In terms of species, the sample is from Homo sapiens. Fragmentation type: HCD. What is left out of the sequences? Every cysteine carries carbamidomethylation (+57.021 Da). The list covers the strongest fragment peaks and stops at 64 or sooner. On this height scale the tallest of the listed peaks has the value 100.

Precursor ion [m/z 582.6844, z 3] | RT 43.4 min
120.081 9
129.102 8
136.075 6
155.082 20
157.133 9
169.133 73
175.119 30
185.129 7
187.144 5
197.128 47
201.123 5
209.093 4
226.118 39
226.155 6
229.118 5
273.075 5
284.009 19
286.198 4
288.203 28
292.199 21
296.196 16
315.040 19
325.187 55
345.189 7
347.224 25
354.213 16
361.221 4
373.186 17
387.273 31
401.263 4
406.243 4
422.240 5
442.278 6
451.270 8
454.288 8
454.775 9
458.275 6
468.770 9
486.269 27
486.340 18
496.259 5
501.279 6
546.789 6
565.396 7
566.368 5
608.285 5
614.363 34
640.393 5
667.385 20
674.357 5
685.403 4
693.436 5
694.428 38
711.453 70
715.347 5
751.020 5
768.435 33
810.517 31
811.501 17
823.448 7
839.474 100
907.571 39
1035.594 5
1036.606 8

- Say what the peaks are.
  175.119 [y1], 288.203 [y2], 387.273 [y3], 486.340 [y4], 292.199 [y5 2+], 711.453 [y6], 810.517 [y7], 907.571 [y8], 454.288 [y8 2+], 226.155 [b2], 354.213 [b4], 501.279 [b5], 614.363 [b6], 768.435 [b8], 839.474 [b9], 468.770 [b10 2+], 1035.594 [b11], 566.368 [y5-NH3], 694.428 [y6-NH3], 155.082 [int(PG)], 169.133 [int(PV-CO)], 197.128 [int(PV)], 226.118 [int(QP)], 296.196 [int(PVV)], 325.187 [int(PVQ)], 373.186 [int(PGAF)], 422.240 [int(PVQP)], 486.269 [int(PGAFI)], 120.081 [immonium F]

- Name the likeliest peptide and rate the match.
  * KPGAFIPGAPVQPVVLR (0.99)